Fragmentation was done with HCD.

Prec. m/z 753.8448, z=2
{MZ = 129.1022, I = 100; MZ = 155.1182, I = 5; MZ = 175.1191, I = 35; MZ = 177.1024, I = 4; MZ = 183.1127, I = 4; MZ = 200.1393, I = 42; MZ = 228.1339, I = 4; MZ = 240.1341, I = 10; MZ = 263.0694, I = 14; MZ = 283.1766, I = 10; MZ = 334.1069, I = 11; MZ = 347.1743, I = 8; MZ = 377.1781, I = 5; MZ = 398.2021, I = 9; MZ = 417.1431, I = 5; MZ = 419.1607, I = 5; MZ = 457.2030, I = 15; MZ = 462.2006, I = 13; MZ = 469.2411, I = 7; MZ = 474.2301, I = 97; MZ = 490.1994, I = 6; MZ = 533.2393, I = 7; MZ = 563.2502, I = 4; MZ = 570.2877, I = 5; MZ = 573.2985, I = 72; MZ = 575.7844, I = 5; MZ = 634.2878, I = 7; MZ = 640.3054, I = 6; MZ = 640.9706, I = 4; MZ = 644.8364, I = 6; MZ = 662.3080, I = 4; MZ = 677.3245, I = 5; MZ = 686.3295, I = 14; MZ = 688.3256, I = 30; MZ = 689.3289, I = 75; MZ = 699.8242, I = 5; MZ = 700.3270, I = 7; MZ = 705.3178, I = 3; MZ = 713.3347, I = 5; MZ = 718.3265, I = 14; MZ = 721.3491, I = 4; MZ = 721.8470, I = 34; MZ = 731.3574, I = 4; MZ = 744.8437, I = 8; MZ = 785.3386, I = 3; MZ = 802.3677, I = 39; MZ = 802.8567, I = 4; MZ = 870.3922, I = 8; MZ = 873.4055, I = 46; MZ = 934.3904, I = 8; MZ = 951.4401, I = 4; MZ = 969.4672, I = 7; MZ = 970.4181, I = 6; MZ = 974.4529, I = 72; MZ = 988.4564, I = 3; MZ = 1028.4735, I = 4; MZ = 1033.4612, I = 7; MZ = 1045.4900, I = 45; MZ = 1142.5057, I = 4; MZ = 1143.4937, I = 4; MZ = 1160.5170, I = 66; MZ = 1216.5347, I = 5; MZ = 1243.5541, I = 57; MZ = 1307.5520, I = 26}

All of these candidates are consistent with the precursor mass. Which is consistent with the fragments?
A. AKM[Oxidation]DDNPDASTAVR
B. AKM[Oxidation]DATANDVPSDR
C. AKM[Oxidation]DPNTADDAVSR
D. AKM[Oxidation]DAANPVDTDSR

Option B. b and y ions matched to peaks: 8 for A, 20 for B, 9 for C and 11 for D.

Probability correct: 99%
Labelled peaks: 474.2301 y4, 573.2985 y5, 974.4529 y9, 1160.5170 y11, 1243.5541 y12-CH4SO, 873.4055 y8, 1045.4900 y10, 200.1393 b2, 802.3677 y7, 175.1191 y1, 721.8470 precursor-CH4SO++, 688.3256 y6, 1307.5520 y12, 457.2030 y4-NH3, 686.3295 y13-CH4SO++, 718.3265 y13++, 263.0694 internal-M[Oxidation]D, 462.2006 b4, 334.1069 internal-M[Oxidation]DA, 283.1766 b3-CH4SO, 398.2021 b4-CH4SO, 934.3904 b9, 347.1743 b3, 870.3922 b9-CH4SO, 744.8437 precursor-H2O++, 469.2411 b5-CH4SO, 533.2393 b5, 634.2878 b6, 969.4672 b10-CH4SO, 1033.4612 b10, 677.3245 a7, 570.2877 b6-CH4SO, 377.1781 y3, 1143.4937 y11-NH3, 1142.5057 y11-H2O, 183.1127 b2-NH3, 785.3386 y7-NH3, 705.3178 b7